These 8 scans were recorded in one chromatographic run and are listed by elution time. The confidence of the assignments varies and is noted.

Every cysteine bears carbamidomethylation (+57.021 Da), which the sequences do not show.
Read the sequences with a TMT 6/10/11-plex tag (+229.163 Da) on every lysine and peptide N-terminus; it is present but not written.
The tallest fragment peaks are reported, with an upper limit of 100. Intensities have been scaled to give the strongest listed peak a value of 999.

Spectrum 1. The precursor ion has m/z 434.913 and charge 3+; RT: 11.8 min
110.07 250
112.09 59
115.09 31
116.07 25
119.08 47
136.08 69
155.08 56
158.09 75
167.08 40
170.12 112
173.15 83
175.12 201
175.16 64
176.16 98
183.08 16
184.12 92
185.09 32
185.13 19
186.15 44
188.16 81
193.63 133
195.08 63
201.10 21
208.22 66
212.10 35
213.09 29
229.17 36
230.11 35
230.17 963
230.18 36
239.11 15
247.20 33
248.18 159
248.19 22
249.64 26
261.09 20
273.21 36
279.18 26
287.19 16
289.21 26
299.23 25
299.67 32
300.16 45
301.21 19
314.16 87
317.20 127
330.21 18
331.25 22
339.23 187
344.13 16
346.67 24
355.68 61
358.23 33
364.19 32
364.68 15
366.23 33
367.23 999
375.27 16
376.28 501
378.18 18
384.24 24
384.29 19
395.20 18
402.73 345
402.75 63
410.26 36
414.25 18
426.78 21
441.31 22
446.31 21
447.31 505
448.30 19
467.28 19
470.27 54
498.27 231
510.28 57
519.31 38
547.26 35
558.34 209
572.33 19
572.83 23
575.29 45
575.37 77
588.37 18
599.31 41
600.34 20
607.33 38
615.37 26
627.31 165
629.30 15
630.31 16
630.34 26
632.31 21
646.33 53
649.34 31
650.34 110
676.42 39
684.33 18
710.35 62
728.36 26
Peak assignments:
* 110.07 = immonium H
* 184.12 = b1++
* 212.10 = TQ-H2O internal
* 230.11 = TQ internal
* 230.17 = cleaved tag
* 249.64 = b2++
* 261.09 = ME internal
* 314.16 = b3++
* 339.23 = a1
* 355.68 = b4-H2O++
* 364.68 = b4++
* 367.23 = b1
* 376.28 = y1
* 447.31 = y2
* 470.27 = a2
* 498.27 = b2
* 558.34 = y3-NH3
* 575.37 = y3
* 599.31 = a3
* 627.31 = b3
* 676.42 = y4
* 710.35 = b4-H2O
* 728.36 = b4
Proposed peptide: HMETQAK, probability 99%
Protein: Laminin subunit alpha-3 (LAMA3, Q16787)
Species: Homo sapiens
Observed mass: 1301.717 Da

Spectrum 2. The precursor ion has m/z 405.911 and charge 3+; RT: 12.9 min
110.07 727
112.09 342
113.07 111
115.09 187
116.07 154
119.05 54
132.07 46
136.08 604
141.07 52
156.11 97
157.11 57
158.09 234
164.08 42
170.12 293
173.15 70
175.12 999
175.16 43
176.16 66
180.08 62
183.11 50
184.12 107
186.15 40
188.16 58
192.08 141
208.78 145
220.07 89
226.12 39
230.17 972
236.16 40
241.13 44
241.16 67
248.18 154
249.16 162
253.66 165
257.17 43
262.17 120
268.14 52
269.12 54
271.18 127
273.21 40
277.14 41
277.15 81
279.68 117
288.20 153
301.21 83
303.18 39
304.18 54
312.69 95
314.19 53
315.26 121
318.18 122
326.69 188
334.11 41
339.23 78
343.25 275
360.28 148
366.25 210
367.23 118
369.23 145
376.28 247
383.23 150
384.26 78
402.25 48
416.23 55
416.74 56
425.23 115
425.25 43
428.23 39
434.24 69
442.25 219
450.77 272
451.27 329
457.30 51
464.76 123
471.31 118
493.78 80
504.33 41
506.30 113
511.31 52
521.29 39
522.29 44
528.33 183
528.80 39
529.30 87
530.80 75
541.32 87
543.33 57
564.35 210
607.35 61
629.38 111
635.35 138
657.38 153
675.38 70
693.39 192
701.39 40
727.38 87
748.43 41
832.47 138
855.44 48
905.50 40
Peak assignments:
* 110.07 = immonium H
* 112.09 = immonium R-NH3
* 136.08 = immonium Y
* 157.11 = y1-H2O
* 158.09 = y1-NH3
* 175.12 = y1
* 184.12 = b1++
* 230.17 = cleaved tag
* 249.16 = LY-CO internal
* 253.66 = b2-NH3++
* 262.17 = b2++
* 271.18 = y2-NH3
* 277.15 = LY internal
* 288.20 = y2
* 318.18 = b3-NH3++
* 326.69 = b3++
* 339.23 = a1
* 367.23 = b1
* 383.23 = b4++
* 416.74 = y6-NH3++
* 425.25 = y6++
* 434.24 = y3-NH3
* 451.27 = y3
* 464.76 = b5++
* 506.30 = b2-NH3
* 564.35 = y4
* 635.35 = b3-NH3
* 675.38 = y5-H2O
* 693.39 = y5
* 748.43 = b4-NH3
* 832.47 = y6-NH3
Proposed peptide: HRELYLR, probability 99%
Protein: Very-long-chain (3R)-3-hydroxyacyl-CoA dehydratase 3 (HACD3, Q9P035)
Species: Homo sapiens
Observed mass: 1214.711 Da

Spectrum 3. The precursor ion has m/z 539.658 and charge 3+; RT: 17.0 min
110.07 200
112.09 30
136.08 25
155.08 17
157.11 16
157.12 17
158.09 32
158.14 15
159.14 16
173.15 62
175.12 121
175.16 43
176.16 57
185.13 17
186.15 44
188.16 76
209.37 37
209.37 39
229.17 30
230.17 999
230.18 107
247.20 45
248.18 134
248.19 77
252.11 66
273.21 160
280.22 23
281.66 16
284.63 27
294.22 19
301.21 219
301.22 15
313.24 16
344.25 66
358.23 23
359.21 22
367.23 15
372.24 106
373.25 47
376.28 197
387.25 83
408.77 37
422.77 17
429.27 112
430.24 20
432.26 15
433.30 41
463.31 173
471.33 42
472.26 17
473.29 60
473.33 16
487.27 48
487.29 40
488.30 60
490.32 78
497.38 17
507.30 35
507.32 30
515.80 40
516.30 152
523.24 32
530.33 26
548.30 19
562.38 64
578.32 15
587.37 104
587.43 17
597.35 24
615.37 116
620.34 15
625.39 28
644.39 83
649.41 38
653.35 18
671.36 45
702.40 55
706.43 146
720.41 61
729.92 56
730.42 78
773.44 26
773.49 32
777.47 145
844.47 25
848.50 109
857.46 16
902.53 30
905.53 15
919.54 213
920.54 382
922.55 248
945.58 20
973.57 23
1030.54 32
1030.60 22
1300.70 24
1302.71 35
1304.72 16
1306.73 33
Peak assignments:
* 230.17 = cleaved tag
* 294.22 = b1++
* 376.28 = y1
* 387.25 = b3++
* 422.77 = b4++
* 433.30 = y2
* 473.29 = y3-NH3
* 487.29 = b5++
* 490.32 = y3
* 515.80 = b6++
* 587.37 = y4
* 587.43 = b1
* 644.39 = y5
* 773.44 = y6
* 773.49 = b3
* 844.47 = y7
* 945.58 = a5
* 973.57 = b5
* 1030.54 = y9
* 1030.60 = b6
Proposed peptide: KGEAEGPGGK, probability 90%
Protein: Histone-lysine N-methyltransferase 2D (KMT2D, O14686)
Species: Homo sapiens
Observed mass: 1615.952 Da
Another precursor seems to contribute: AAGSVSK/2 at m/z 539.34, with b2 372.24, b3 429.27, y2 463.31, b4 516.30, y3 562.38, b5 615.37, y4 649.41, b6 702.40, y5 706.43, y6 777.47

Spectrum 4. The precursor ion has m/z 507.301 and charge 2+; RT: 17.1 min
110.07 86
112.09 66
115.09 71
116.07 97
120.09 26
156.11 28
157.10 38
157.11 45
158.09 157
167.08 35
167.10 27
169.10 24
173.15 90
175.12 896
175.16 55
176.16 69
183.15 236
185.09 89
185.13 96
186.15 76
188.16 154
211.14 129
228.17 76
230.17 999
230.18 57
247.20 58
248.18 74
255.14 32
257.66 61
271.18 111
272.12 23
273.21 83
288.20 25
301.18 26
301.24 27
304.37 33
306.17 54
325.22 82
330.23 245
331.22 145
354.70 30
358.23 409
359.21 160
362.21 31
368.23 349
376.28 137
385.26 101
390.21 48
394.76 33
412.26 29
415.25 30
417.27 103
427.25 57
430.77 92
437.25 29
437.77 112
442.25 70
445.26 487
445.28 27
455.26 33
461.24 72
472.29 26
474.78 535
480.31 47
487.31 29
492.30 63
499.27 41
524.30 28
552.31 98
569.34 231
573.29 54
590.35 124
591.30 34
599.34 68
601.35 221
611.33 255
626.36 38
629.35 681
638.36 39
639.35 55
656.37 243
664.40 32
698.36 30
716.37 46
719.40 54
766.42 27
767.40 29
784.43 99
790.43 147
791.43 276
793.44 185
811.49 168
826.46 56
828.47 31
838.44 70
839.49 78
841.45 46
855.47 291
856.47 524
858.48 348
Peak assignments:
* 112.09 = immonium R-NH3
* 157.11 = y1-H2O
* 158.09 = y1-NH3
* 175.12 = y1
* 230.17 = cleaved tag
* 271.18 = y2-NH3
* 272.12 = SPS internal
* 288.20 = y2
* 330.23 = a1
* 358.23 = b1
* 368.23 = y3-NH3
* 385.26 = y3
* 417.27 = a2
* 427.25 = b2-H2O
* 445.26 = b2
* 455.26 = y4-NH3
* 472.29 = y4
* 524.30 = b3-H2O
* 552.31 = y5-NH3
* 569.34 = y5
* 601.35 = a4
* 611.33 = b4-H2O
* 629.35 = b4
* 638.36 = y6-H2O
* 639.35 = y6-NH3
* 656.37 = y6
* 811.49 = a6
* 839.49 = b6
Proposed peptide: QSPSPLR, probability 50%; or QSPSPIR, probability 50%
The sequence fits with Ile and with Leu.
Observed mass: 1012.587 Da

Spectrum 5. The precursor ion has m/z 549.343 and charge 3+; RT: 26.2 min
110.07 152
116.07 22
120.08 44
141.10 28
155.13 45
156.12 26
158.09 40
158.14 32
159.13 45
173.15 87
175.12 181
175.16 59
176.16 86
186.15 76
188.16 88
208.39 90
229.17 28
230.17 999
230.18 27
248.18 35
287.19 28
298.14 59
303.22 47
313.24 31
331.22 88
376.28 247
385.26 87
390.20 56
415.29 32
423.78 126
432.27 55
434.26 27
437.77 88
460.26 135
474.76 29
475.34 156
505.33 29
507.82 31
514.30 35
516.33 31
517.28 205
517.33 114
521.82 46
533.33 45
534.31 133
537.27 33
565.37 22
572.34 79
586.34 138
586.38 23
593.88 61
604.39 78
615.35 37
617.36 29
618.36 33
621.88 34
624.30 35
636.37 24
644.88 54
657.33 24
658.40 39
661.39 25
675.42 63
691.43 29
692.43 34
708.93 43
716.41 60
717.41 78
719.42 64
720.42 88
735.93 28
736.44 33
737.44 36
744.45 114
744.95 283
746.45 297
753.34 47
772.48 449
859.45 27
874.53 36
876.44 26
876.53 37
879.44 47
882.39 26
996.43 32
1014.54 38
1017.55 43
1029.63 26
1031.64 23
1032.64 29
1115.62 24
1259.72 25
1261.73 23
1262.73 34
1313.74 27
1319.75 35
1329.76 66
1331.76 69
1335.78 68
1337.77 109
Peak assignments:
* 230.17 = cleaved tag
* 298.14 = PAE internal
* 303.22 = a1
* 331.22 = b1
* 376.28 = y1
* 432.27 = a2
* 437.77 = b4++
* 460.26 = b2
* 475.34 = y2
* 517.28 = b3
* 521.82 = b6++
* 565.37 = y6++
* 586.34 = b7++
* 586.38 = y3-H2O
* 593.88 = y7++
* 604.39 = y3
* 658.40 = y8++
* 675.42 = y4
* 772.48 = y5
* 874.53 = b4
Proposed peptide: TEGKPAEVK, probability 99%
Protein: Microtubule-associated protein 4 (MAP4, P27816)
Species: Homo sapiens
Observed mass: 1645.007 Da

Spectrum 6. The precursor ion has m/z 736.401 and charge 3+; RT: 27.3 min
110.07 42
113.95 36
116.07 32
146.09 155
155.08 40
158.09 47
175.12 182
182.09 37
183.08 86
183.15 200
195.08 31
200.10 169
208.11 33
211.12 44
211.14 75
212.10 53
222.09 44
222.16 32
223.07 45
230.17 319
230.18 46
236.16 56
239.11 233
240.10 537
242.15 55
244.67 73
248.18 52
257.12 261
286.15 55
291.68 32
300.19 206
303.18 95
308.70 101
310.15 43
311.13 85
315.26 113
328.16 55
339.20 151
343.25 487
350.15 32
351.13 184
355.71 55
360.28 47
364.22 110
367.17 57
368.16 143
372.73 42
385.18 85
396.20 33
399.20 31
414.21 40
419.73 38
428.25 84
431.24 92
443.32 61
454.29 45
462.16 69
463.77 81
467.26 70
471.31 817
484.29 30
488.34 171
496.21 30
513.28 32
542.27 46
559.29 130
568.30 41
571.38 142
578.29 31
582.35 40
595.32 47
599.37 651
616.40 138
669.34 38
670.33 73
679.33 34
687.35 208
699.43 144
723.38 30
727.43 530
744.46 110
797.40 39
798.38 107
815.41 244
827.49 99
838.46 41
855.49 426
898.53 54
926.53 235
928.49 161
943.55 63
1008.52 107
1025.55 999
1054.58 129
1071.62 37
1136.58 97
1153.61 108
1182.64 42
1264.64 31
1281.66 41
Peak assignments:
* 158.09 = y1-NH3
* 175.12 = y1
* 183.15 = PL-CO internal
* 200.10 = QA internal
* 211.14 = PL internal
* 230.17 = cleaved tag
* 242.15 = LQ internal
* 257.12 = QQ internal
* 286.15 = y2-NH3
* 303.18 = y2
* 315.26 = a1
* 328.16 = QQA internal
* 339.20 = QPL internal
* 343.25 = b1
* 385.18 = QQQ internal
* 414.21 = y3-NH3
* 431.24 = y3
* 443.32 = a2
* 454.29 = b2-NH3
* 467.26 = QQPL internal
* 471.31 = b2
* 513.28 = y8++
* 542.27 = y4-NH3
* 559.29 = y4
* 571.38 = a3
* 582.35 = b3-NH3
* 595.32 = PLQQQ internal
* 599.37 = b3
* 670.33 = y5-NH3
* 687.35 = y5
* 699.43 = a4
* 723.38 = PLQQQQ internal
* 727.43 = b4
* 798.38 = y6-NH3
* 815.41 = y6
* 827.49 = a5
* 838.46 = b5-NH3
* 855.49 = b5
* 898.53 = a6
* 926.53 = b6
* 928.49 = y7
* 1008.52 = y8-NH3
* 1025.55 = y8
* 1054.58 = b7
* 1136.58 = y9-NH3
* 1153.61 = y9
* 1182.64 = b8
* 1264.64 = y10-NH3
* 1281.66 = y10
Proposed peptide: LQQQQAQQPLQQQQQR, probability 99%
Protein: Integrator complex subunit 7 (INTS7, Q9NVH2)
Species: Homo sapiens
Observed mass: 2206.181 Da

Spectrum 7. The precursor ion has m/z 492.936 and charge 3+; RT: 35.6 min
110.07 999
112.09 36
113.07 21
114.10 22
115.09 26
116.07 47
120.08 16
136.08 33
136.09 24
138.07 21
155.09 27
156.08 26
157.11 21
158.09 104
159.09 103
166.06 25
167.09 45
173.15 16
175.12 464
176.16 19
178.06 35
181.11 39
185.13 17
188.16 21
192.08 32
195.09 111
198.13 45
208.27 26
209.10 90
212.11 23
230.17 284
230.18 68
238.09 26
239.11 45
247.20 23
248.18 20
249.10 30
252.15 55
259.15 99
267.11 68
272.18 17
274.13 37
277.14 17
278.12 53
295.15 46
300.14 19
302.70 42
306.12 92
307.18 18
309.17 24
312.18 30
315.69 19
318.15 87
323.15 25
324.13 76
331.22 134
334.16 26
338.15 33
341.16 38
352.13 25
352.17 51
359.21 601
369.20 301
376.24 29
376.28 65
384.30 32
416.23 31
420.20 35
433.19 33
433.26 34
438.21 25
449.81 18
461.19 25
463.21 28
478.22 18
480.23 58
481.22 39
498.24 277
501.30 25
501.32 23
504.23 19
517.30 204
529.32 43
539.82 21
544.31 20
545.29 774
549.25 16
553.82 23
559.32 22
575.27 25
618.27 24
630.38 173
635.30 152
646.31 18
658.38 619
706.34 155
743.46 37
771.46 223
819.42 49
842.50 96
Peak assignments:
* 110.07 = immonium H
* 112.09 = immonium R-NH3
* 157.11 = y1-H2O
* 158.09 = y1-NH3
* 159.09 = immonium W
* 167.09 = GH-CO internal
* 175.12 = y1
* 181.11 = AH-CO internal
* 185.13 = LA internal
* 195.09 = GH internal
* 209.10 = AH internal
* 230.17 = cleaved tag
* 239.11 = HE-CO internal
* 249.10 = HE-H2O internal
* 267.11 = HE internal
* 295.15 = y2-NH3
* 306.12 = HEG-H2O internal
* 312.18 = y2
* 318.15 = y5++
* 324.13 = HEG internal
* 331.22 = a1
* 338.15 = AHE internal
* 352.17 = y3-NH3
* 359.21 = b1
* 369.20 = y3
* 461.19 = HEGH internal
* 480.23 = y4-H2O
* 481.22 = y4-NH3
* 498.24 = y4
* 517.30 = a2
* 545.29 = b2
* 618.27 = y5-NH3
* 630.38 = a3
* 635.30 = y5
* 658.38 = b3
* 706.34 = y6
* 743.46 = a4
* 771.46 = b4
* 819.42 = y7
* 842.50 = b5
Proposed peptide: EWLLAHEGHR, probability 99%
Protein: Methylated-DNA--protein-cysteine methyltransferase (MGMT, P16455)
Species: Homo sapiens
Observed mass: 1475.786 Da

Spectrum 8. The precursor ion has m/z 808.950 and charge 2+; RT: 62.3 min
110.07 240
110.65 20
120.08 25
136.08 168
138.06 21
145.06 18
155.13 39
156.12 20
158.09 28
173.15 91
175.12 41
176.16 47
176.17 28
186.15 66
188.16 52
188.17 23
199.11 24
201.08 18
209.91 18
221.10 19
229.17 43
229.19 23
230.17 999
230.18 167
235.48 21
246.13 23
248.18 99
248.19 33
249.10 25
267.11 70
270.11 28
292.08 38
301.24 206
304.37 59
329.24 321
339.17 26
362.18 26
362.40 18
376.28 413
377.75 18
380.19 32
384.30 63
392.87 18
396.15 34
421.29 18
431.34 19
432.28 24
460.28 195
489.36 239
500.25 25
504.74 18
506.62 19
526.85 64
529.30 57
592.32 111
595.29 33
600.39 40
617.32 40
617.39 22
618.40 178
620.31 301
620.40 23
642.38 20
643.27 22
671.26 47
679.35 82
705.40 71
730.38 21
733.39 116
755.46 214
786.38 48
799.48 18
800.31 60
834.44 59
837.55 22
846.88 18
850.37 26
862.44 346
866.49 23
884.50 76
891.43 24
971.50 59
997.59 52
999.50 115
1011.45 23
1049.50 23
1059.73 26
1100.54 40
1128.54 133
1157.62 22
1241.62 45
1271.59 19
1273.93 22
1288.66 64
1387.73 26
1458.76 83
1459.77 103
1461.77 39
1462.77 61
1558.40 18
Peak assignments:
* 110.07 = immonium H
* 230.17 = cleaved tag
* 249.10 = EH-H2O internal
* 267.11 = EH internal
* 292.08 = MC internal
* 301.24 = a1
* 329.24 = b1
* 362.18 = IEH-H2O internal
* 376.28 = y1
* 380.19 = IEH internal
* 396.15 = EHE internal
* 432.28 = a2
* 460.28 = b2
* 489.36 = y2
* 500.25 = b6++
* 592.32 = a3
* 600.39 = y3-H2O
* 618.40 = y3
* 620.31 = b3
* 705.40 = a4
* 733.39 = b4
* 755.46 = y4
* 834.44 = a5
* 862.44 = b5
* 866.49 = y5-H2O
* 884.50 = y5
* 971.50 = a6
* 997.59 = y6
* 999.50 = b6
* 1100.54 = a7
* 1128.54 = b7
* 1157.62 = y7
* 1241.62 = b8
* 1288.66 = y8
Proposed peptide: VMCIEHEIK, probability 99%
Protein: Signal transducer and activator of transcription 1-alpha/beta (STAT1, P42224)
Species: Homo sapiens
Observed mass: 1615.885 Da

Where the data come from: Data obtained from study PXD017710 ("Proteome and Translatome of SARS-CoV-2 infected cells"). The specimen is from Homo sapiens. Experimental condition: run type: fraction series; material: cells; fraction: 4. Protease for the digest: trypsin. Instrument used: Q Exactive HF. Fragmentation used: HCD.